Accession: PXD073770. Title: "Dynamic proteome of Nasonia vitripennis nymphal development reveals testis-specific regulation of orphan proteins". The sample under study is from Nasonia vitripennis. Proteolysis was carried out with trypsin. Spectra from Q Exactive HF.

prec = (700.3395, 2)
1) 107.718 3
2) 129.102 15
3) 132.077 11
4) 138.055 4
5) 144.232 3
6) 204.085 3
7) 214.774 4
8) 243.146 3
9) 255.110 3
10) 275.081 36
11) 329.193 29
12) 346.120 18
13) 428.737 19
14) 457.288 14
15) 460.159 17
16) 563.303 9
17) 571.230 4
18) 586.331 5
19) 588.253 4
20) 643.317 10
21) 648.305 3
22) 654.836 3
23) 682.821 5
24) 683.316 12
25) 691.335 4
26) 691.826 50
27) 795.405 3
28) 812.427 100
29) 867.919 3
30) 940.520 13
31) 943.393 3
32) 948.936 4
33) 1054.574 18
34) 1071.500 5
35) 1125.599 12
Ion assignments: 329.193 -> y3 +PGR, 457.288 -> y4 +K, 586.331 -> y5 +E, 812.427 -> y7 +PE, 940.520 -> y8 +K, 1054.574 -> y9 +N, 1125.599 -> y10 +A, 563.303 -> y10²⁺, 643.317 -> y11²⁺ +C[+57.0215], 275.081 -> b2 +NC[+57.0215], 346.120 -> b3 +A, 460.159 -> b4 +N, 588.253 -> b5 +K, 943.393 -> b8 +PEE, 1071.500 -> b9 +K, 795.405 -> y7-NH3, 571.230 -> b5-NH3, 691.335 -> parent-H2O²⁺, 691.826 -> parent-NH3²⁺, 243.146 -> int. NK
Match: NC[+57.0215]ANKPEEKPGR (99%)
Molecular formula: C56H94N20O20S
Precursor mass error: -2.1 ppm
Explained intensity: 79%
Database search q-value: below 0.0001
Protein: Mitochondrial import receptor subunit TOM70 (100121167, A0A7M7G5D9)
Position in protein: 35-46
Taxon: Nasonia vitripennis
Neutral mass: 1398.664 Da